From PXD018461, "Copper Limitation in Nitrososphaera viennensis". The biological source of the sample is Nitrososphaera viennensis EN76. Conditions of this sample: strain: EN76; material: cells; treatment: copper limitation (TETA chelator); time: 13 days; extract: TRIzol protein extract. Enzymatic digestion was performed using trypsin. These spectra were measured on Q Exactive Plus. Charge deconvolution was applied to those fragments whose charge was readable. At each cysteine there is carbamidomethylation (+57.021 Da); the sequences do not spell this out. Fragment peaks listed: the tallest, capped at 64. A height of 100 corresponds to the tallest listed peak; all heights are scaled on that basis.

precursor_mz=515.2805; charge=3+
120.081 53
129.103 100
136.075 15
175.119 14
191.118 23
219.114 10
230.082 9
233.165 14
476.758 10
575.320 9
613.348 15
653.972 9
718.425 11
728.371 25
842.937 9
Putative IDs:
#1 KAFLDQLDKFYR | fairly high
Modifications: none | Chemical formula: C73H110N18O19 | Error: +0.1 ppm | Matched intensity: 51% | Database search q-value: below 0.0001 | From protein: Putative aspartokinase (NVIE_021110, A0A060HLL3) | Location: 97-108 | Species: Nitrososphaera viennensis | Order not shown by the fragments: K1-D5, Q6-L7, K9-Y11
What each peak is:
Imm-F	120.081
Imm-Y	136.075
y1	175.119
int. AF-CO	191.118
int. AF	219.114
b5	575.320
y4	613.348
y5	728.371